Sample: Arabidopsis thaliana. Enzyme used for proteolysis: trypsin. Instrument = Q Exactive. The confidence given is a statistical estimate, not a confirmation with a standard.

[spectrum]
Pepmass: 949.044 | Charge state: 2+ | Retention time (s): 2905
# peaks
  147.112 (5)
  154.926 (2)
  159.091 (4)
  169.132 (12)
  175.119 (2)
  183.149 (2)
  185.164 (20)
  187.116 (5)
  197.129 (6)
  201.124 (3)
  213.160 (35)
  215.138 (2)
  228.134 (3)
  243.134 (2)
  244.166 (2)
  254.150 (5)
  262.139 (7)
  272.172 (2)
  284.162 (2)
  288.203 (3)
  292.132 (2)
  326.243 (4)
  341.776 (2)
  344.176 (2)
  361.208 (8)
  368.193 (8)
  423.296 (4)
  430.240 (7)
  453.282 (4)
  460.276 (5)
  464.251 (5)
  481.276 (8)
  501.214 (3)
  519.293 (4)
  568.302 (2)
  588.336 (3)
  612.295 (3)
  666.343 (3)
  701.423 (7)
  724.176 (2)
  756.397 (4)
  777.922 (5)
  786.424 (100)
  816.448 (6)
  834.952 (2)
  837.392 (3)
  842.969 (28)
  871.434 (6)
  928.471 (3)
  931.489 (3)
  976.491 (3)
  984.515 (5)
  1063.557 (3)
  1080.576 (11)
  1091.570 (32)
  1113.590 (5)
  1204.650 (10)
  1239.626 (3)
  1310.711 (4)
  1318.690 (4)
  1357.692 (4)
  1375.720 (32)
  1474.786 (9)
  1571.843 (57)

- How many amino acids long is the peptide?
  It has 17 residues.

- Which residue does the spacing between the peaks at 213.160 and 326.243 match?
  The step is 113.083; leucine or isoleucine (L/I) has residue mass 113.084 and matches it.

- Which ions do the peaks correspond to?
  147.112 (y1), 169.132 (PV-CO internal), 185.164 (a2), 197.129 (PV internal), 213.160 (b2), 228.134 (NI internal), 254.150 (PVG internal), 262.139 (y2), 326.243 (b3), 361.208 (y3), 368.193 (PVGN internal), 423.296 (b4), 460.276 (y4), 481.276 (PVGNI internal), 588.336 (y5), 701.423 (y6), 786.424 (y14^2+), 816.448 (y7), 842.969 (y15^2+), 1091.570 (y9), 1204.650 (y10), 1318.690 (y11), 1375.720 (y12), 1474.786 (y13), 1571.843 (y14)

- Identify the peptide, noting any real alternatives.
  LVIPVGNIFQDLQVVDK
ID confidence: confident, 99%

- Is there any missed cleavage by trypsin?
  No missed sites.